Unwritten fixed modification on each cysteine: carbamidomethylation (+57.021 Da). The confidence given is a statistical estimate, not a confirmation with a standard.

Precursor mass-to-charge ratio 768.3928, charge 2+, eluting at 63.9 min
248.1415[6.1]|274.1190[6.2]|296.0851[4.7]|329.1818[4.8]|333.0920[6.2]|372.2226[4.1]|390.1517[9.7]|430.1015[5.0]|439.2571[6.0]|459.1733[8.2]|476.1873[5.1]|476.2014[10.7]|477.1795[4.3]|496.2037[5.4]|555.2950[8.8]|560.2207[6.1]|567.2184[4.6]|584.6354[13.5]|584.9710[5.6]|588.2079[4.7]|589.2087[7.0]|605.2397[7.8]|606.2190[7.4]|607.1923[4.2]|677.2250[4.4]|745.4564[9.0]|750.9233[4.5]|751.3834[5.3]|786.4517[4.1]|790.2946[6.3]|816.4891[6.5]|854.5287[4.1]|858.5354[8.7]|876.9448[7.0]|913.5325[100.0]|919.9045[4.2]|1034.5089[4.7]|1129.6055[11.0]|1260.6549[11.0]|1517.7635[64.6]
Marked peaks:
816.4891: y8
913.5325: y9
1129.6055: y11
1260.6549: y12
390.1517: b3-NH3
476.2014: b4-H2O
477.1795: b4-NH3
605.2397: b5-H2O
606.2190: b5-NH3
248.1415: a2
329.1818: internal TVGA
439.2571: internal PVEI
Proposed peptide: QFMSEPVEITVGAK [90%]
Mods: none; Precursor error: +0.6 ppm; Intensity explained: 45%; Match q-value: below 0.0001; Observed mass: 1534.771 Da; Order not shown by the fragments: Q1-F2, S4-E5, V7-K14

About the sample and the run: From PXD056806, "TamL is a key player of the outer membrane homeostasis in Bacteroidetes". Organism of origin: Flavobacterium johnsoniae. Sample details: medium: CYE medium. Digest: trypsin. Acquisition instrument: timsTOF Pro.